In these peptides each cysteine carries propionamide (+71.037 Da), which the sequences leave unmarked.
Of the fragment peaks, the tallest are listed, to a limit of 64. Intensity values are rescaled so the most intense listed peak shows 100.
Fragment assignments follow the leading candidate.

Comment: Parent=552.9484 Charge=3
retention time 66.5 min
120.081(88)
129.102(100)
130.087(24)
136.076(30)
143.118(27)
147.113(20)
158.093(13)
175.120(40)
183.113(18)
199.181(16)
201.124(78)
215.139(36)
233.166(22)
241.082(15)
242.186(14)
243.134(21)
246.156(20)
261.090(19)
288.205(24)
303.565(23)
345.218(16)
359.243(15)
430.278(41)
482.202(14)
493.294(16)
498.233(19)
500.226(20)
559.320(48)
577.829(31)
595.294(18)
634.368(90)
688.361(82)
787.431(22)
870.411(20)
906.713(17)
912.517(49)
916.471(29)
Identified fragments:
120.081 immonium F
158.093 y1-NH3+
175.120 y1+
246.156 y2+
359.243 y3+
430.278 y4+
500.226 b5+
559.320 y5+
595.294 b6-H2O+
688.361 y6+
787.431 y7+
870.411 b8+
916.471 y8+
Assignment: GGHFTLQEVEEALAR 0.99
Modifications: none | Elemental formula: C72H113N21O24 | Theoretical neutral mass: 1655.8267 Da | Precursor mass error: -2.0 ppm | Matched intensity: 38% | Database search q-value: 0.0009 | Taxon: Bos taurus

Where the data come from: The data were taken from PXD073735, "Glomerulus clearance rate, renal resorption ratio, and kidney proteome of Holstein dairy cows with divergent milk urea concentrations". Sample organism: Bos taurus. Recorded for this sample: strain: German Holstein; material: kidney cortex and medulla; medium: total mixed ration, 15% crude protein. Proteolysis was carried out with trypsin. Which instrument? Q Exactive HF.